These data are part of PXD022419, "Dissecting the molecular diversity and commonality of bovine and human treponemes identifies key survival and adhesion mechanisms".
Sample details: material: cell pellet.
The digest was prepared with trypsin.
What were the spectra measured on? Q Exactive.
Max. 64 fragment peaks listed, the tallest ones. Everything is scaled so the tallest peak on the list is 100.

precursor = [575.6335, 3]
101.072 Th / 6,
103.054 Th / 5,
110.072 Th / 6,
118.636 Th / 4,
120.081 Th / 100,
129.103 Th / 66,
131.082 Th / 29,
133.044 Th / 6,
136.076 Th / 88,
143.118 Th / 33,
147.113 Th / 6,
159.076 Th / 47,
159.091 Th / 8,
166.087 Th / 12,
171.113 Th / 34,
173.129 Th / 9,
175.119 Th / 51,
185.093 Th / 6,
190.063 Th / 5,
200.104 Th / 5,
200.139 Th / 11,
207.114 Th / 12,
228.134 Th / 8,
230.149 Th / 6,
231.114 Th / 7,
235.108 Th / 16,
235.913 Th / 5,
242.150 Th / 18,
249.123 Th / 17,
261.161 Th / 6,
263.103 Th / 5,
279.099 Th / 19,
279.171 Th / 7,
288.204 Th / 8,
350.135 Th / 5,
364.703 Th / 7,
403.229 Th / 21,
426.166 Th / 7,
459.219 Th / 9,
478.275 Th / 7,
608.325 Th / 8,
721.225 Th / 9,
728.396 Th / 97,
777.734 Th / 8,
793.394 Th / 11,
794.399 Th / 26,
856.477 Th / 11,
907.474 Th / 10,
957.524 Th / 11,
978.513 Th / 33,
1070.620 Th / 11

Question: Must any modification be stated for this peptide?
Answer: No.

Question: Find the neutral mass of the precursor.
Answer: It is 1723.879 Da, since (m/z − 1.00728) × 3 gives that value.

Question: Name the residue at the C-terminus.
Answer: The residue is arginine (R).

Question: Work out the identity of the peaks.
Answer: 175.119 -> y1, 403.229 -> y3, 728.396 -> y6, 364.703 -> y6^2, 856.477 -> y7, 957.524 -> y8, 1070.620 -> y9, 159.076 -> b2, 131.082 -> a2, 207.114 -> AY-CO internal, 230.149 -> TK internal, 235.108 -> AY internal, 261.161 -> FL internal, 263.103 -> DF internal, 279.099 -> YD internal, 350.135 -> AYD internal, 426.166 -> YDF internal, 120.081 -> imm(F), 136.076 -> imm(Y)

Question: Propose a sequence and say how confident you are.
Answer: TGAYDFLTKPLDLDR
Conf.: almost certain, 99%

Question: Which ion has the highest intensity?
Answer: Peak at m/z 120.081, assigned imm(F): the immonium ion of phenylalanine.

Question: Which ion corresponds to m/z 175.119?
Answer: The annotation at m/z 175.119 is y1, which stands for the last residue (R), charge 1+.

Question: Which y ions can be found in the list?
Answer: y1, y3, y6, y7, y8 and y9.